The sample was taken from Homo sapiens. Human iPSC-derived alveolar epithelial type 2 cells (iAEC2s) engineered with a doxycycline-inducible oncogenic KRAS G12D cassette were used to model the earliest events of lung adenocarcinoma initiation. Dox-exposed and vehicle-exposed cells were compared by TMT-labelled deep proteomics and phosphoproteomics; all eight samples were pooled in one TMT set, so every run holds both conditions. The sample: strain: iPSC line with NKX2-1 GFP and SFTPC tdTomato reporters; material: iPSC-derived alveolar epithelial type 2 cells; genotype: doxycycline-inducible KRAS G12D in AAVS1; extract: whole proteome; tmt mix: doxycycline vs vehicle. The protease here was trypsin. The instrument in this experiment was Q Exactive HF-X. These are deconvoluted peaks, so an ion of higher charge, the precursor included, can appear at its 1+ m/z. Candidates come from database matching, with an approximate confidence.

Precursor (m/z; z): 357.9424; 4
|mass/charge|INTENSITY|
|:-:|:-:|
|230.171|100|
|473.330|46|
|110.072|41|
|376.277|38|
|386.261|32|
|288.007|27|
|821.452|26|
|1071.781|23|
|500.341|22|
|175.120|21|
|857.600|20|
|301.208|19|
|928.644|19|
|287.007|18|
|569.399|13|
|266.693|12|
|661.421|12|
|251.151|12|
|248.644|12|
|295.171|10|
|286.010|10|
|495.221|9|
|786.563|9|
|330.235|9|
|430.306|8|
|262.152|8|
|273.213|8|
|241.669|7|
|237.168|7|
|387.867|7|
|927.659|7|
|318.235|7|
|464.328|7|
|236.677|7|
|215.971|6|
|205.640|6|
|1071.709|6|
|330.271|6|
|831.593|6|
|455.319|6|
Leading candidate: LHEDLC[Carbamidomethyl]EK[TMT6plex]R
Match probability: 0.99
Calculated monoisotopic mass: 1427.7394 Da
Precursor mass error: +0.8 ppm
Bonds covered: 6 of 8
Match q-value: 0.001
Protein's organism: Homo sapiens
Measured neutral mass: 1427.740 Da
Residues the ladder does not order: L1-H2, E3-D4
Ion assignments:
230.171: intact tag
110.072: imm. H
821.452: y4
175.120: y1
266.693: y2++
661.421: y3
251.151: b2
495.221: b4